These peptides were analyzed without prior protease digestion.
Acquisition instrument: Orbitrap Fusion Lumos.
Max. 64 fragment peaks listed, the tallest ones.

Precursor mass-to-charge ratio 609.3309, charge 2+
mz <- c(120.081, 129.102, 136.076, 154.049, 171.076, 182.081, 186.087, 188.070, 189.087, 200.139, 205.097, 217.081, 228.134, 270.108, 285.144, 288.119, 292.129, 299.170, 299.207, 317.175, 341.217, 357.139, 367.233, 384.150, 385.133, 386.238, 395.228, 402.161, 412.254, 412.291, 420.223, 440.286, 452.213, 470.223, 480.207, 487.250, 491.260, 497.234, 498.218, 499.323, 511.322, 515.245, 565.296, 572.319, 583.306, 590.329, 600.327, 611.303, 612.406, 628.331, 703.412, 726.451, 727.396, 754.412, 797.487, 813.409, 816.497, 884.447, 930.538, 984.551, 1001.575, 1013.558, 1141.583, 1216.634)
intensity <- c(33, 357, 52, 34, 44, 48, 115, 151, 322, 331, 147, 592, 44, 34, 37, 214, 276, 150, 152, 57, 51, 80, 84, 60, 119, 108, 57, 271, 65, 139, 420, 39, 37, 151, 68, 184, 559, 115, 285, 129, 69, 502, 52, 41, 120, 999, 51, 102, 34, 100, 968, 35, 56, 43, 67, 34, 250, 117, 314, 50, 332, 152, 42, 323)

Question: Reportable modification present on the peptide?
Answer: Negative.

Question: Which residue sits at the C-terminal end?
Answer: Tryptophan, written W.

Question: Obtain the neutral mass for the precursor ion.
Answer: 1216.647 Da, calculated as (m/z − 1.00728) × 2.

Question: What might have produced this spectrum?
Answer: SEANLIVAKSW, probability 99%

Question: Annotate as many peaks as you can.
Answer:
* 186.087 = internal AN
* 189.087 = a2
* 200.139 = internal AK
* 205.097 = y1
* 217.081 = b2
* 228.134 = internal NL
* 270.108 = b3-H2O
* 288.119 = b3
* 292.129 = y2
* 299.170 = internal ANL
* 299.207 = internal VAK
* 341.217 = internal NLI
* 384.150 = b4-H2O
* 385.133 = b4-NH3
* 386.238 = internal VAKS
* 402.161 = b4
* 412.254 = internal ANLI
* 412.291 = internal IVAK
* 420.223 = y3
* 440.286 = internal NLIV
* 487.250 = a5
* 491.260 = y4
* 497.234 = b5-H2O
* 498.218 = b5-NH3
* 515.245 = b5
* 572.319 = y5-H2O
* 590.329 = y5
* 600.327 = precursor-H2O++
* 611.303 = b6-NH3
* 628.331 = b6
* 703.412 = y6
* 727.396 = b7
* 816.497 = y7
* 930.538 = y8
* 984.551 = y9-NH3
* 1001.575 = y9
* 1013.558 = b10

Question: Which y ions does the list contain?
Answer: y1, y2, y3, y4, y5, y6, y7, y8 and y9.

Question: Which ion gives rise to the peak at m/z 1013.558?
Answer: The annotation at m/z 1013.558 is b10, which stands for the first 10 residues (SEANLIVAKS), charge 1+.